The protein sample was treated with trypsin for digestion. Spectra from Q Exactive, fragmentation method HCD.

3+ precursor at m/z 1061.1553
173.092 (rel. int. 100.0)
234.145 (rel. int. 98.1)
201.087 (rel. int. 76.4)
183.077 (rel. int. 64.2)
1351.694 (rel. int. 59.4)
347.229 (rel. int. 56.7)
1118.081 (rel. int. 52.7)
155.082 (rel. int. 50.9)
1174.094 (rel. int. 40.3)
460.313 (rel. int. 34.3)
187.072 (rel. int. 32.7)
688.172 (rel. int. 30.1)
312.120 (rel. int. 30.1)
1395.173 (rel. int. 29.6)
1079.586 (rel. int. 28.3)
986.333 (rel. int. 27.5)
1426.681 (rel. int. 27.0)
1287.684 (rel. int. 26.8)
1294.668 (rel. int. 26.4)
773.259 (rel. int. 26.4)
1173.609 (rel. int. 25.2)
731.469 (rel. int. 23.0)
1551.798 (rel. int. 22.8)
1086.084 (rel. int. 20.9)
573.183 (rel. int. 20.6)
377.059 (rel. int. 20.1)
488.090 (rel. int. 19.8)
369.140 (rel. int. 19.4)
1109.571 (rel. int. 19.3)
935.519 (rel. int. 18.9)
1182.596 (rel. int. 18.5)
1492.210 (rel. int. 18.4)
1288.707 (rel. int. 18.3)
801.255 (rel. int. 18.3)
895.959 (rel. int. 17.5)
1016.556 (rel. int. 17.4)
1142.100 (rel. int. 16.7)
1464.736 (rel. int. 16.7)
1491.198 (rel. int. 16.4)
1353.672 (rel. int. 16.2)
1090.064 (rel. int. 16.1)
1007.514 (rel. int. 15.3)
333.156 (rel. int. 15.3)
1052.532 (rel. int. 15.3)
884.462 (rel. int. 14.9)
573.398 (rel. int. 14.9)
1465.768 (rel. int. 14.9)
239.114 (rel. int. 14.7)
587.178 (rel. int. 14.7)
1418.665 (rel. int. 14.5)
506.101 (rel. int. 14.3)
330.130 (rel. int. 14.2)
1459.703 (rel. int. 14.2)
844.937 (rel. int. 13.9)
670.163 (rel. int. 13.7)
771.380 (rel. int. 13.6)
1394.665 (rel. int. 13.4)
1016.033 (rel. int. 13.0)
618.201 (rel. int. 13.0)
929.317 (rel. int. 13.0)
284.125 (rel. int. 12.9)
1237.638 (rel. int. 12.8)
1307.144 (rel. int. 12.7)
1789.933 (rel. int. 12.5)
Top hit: AENC[+57.0215]DALQGFQVC[+57.0215]HSLGGGTGSGM[+15.9949]GTLLISK
Match confidence: 90%
Modified residues: carbamidomethylation on C4, carbamidomethylation on C13 and oxidation on M24; Share of listed intensity explained: 45%; Cleavages seen: 13 of 30; Measured neutral mass: 3180.444 Da; Termini: one end was not made by the enzyme
Peaks accounted for: [(234.145, "y2"), (347.229, "y3"), (460.313, "y4"), (573.398, "y5"), (731.469, "y7"), (935.519, "y9"), (1079.586, "y11"), (1237.638, "y13"), (1294.668, "y14"), (1351.694, "y15"), (1551.798, "y17"), (844.937, "y18^2+"), (1491.198, "y29^2+"), (201.087, "b2"), (1287.684, "y15-CH4SO"), (183.077, "b2-H2O"), (173.092, "a2"), (187.072, "internal-DA"), (333.156, "internal-QGF")]